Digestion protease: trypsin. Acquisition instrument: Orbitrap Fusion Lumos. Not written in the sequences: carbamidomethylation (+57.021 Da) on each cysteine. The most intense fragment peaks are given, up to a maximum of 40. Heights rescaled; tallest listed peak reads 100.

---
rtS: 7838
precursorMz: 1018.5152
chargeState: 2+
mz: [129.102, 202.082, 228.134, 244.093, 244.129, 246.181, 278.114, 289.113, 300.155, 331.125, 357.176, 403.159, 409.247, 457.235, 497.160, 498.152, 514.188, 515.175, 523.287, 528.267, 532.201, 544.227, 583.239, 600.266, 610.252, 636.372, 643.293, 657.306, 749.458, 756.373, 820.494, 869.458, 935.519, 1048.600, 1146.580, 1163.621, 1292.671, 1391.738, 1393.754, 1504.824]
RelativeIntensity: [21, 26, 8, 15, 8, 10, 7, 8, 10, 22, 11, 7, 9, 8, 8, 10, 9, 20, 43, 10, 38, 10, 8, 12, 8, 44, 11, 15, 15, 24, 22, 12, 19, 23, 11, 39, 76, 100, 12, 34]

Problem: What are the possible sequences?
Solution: {"SNSNEIVEDLDAIINYVK": "99%"}

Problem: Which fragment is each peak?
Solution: y1-H2O+ (129.10), b2+ (202.08), IN internal (228.13), NE internal (244.09), y2+ (246.18), NY internal (278.11), b3+ (289.11), LDA internal (300.16), SNE internal (331.13), NEI internal (357.18), b4+ (403.16), y3+ (409.25), b5-H2O+ (514.19), b5-NH3+ (515.18), y4+ (523.29), b5+ (532.20), y5+ (636.37), y6+ (749.46), y7+ (820.49), y8+ (935.52), y9+ (1048.60), y10+ (1163.62), y11+ (1292.67), y12+ (1391.74), y13+ (1504.82)

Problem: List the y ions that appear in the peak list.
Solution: y2, y3, y4, y5, y6, y7, y8, y9, y10, y11, y12 and y13.

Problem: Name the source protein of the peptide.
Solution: Alpha/beta fold hydrolase (GO814_02980, U5NYY0), residues 75 to 92.

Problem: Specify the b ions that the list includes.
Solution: b2, b3, b4 and b5.

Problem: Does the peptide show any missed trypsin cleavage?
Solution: It has none.